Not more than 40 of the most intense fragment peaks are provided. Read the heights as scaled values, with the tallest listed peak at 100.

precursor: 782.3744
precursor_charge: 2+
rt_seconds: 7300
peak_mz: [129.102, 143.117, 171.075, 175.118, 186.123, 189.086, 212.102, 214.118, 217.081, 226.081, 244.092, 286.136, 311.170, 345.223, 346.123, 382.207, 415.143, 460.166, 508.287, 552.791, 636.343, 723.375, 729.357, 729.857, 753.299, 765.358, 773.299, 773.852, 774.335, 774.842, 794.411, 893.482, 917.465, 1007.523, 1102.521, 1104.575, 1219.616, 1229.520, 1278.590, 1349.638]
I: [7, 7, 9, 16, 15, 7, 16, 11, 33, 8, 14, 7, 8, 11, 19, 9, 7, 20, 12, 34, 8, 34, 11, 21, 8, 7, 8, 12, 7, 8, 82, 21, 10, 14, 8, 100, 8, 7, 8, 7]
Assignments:
175.118  y1
345.223  y3
508.287  y4
636.343  y5
723.375  y6
794.411  y7
893.482  y8
1007.523  y9
1104.575  y10
552.791  y10 2+
217.081  b2
346.123  b3
460.166  b4
753.299  b7-NH3
189.086  a2
773.852  prec-NH3 2+
186.123  int NV-CO
212.102  int NP
214.118  int NV
226.081  int EN-H2O
244.092  int EN
311.170  int PNV
382.207  int PNVA
Sequence: TDENPNVASQYGIR [99%]
Chemical formula: C65H102N20O25 | Monoisotopic mass: 1562.7325 Da | Precursor neutral mass: 1562.734 Da | Cleavage: one end was not made by the enzyme | Stretches of unproven order: T1-D2, G12-I13

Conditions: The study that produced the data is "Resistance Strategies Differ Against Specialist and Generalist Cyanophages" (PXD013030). Enzymatic digestion was performed using trypsin. Peptides were fragmented with HCD and the spectra were recorded on Q Exactive.